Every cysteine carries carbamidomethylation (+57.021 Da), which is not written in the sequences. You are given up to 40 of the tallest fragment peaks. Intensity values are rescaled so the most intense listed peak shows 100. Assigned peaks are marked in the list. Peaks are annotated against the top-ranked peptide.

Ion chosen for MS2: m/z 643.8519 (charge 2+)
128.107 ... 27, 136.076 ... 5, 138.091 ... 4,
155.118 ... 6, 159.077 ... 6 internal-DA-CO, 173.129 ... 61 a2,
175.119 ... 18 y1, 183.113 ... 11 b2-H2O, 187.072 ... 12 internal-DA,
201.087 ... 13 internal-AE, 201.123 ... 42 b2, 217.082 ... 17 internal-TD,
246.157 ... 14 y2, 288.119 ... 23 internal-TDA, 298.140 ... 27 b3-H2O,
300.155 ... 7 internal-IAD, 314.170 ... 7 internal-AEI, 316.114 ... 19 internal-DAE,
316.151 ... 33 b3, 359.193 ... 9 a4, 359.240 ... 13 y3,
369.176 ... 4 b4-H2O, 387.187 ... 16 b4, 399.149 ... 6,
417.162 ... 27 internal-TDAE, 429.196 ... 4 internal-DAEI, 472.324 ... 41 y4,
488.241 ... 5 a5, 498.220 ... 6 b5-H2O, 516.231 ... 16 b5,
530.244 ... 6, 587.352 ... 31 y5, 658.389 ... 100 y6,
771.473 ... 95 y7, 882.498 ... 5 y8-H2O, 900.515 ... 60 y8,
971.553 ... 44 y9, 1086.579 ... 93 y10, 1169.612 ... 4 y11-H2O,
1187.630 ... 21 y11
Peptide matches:
- VTDAEIADILAR - almost certain
Formula: C55H95N15O20 | Matched intensity: 94% | Protein: Chaperone protein ClpB (clpB, Q7N788) | Protein positions: 531-542

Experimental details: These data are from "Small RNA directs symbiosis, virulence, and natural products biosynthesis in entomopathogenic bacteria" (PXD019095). Sample species: Photorhabdus laumondii. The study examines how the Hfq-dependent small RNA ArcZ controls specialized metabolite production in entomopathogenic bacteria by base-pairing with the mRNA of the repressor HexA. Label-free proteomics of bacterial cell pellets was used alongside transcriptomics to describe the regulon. Proteins were cut into peptides with trypsin. Mass spectrometer: Q Exactive.